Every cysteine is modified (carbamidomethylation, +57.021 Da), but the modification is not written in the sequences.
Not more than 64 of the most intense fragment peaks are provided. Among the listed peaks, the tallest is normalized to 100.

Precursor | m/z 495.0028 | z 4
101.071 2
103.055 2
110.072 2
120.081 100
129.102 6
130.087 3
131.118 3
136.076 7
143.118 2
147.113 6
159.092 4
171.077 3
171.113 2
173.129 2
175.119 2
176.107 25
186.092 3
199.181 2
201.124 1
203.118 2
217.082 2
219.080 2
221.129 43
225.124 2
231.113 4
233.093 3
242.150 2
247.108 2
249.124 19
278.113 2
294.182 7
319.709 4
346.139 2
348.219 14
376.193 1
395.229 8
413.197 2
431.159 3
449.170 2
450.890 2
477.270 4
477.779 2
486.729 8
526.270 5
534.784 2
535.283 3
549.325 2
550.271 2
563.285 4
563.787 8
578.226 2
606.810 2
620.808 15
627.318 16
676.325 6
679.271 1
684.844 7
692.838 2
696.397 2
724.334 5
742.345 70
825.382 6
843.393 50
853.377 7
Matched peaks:
* 147.113 = y1 +K
* 129.102 = y1-H2O
* 130.087 = y1-NH3
* 843.393 = b15-NH3^2+
* 219.080 = a2
* 101.071 = imm Q
* 110.072 = imm H
Top candidate: DMQTPDIQLVHHSSIQK 60%
Observed mass: 1975.982 Da
Likely interfering peptide: FTDTMTFK, 2+, precursor 495.73. Ions: b2 249.124, y2 294.182, y3 395.229, y4 526.270, y5 627.318, y6 742.345

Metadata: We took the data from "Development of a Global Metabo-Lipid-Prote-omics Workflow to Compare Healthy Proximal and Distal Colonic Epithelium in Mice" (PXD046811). The sample derives from Mus musculus. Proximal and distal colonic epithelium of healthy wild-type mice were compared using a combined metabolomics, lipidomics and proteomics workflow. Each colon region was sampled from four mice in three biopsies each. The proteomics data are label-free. Recorded for this sample: genotype: wild type; health: healthy. Digestion enzyme: trypsin. Note that the data were acquired on Q Exactive HF-X with HCD fragmentation.